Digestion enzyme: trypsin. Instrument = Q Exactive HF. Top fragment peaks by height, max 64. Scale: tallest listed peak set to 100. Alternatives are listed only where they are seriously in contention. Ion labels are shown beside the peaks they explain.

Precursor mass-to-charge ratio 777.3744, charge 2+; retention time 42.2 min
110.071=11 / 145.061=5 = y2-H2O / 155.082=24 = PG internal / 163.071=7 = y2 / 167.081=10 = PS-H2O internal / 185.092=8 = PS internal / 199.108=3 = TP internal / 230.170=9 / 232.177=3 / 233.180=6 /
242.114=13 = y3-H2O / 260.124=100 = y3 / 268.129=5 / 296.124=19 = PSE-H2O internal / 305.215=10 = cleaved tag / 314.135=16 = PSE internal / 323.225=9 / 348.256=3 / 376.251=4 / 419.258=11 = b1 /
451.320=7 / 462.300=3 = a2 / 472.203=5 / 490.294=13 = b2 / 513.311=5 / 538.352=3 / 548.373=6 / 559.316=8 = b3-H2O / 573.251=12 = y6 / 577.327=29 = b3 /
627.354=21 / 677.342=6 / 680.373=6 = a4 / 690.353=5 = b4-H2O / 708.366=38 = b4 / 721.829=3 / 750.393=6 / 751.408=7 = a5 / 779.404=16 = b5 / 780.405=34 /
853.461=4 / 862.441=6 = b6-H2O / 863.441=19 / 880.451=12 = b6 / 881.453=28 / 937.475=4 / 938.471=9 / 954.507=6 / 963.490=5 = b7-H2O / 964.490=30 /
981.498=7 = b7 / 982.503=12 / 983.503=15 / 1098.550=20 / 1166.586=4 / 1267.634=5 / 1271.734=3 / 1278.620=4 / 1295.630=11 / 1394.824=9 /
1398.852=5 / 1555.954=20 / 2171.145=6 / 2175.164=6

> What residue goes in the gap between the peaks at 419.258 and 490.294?
Spacing 71.036 -> alanine (A), residue mass 71.037.

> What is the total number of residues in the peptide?
13 residues in total.

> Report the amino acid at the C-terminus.
The residue is serine (S).

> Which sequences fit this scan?
(tmtpro)-NASMATTPSEPGS
Match confidence: secure